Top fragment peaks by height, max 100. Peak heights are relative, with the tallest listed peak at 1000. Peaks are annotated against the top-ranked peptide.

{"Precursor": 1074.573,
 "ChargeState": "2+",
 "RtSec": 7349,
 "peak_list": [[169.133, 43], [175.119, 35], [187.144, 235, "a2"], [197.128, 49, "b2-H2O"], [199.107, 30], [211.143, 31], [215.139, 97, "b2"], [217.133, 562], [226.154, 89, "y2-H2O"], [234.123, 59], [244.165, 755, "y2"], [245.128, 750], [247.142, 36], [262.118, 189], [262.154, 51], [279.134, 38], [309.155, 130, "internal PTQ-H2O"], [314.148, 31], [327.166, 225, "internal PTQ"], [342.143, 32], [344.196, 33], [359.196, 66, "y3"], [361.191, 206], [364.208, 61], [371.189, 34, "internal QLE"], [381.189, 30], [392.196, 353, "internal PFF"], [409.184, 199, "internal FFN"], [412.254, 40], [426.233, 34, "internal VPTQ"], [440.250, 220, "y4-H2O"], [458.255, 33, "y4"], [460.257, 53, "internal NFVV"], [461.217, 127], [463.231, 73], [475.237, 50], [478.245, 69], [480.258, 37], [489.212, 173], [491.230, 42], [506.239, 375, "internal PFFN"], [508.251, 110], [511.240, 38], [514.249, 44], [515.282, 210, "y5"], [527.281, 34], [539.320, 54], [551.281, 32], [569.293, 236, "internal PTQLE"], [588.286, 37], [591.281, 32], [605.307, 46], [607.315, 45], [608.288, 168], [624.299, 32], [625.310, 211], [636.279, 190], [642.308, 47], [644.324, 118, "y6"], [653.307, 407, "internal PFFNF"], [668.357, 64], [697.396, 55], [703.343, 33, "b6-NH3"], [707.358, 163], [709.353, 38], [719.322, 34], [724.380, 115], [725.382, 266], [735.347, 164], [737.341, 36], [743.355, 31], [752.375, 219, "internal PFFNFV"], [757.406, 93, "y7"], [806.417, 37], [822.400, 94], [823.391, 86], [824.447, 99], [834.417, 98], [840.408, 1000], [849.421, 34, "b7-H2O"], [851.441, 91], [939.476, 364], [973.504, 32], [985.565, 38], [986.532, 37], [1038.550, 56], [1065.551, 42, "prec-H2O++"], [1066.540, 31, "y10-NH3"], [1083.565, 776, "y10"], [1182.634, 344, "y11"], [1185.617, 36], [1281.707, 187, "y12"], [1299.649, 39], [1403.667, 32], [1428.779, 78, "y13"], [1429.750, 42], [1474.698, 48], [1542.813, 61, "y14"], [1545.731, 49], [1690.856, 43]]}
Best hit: TIPFFNFVVPTQLEGVDPK
Conf.: 99%
Chemical formula: C103H154N22O28
Explained intensity: 45%
Cleavages seen: 12 of 18
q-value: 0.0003
Precursor neutral mass: 2147.131 Da
Order not fixed by the main ion series: T1-I2, P3-F5, P10-Q12, P18-K19

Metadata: Recorded for this sample: organism: human gut metagenome; material: feces. Protease used: trypsin. Recorded on Q Exactive HF.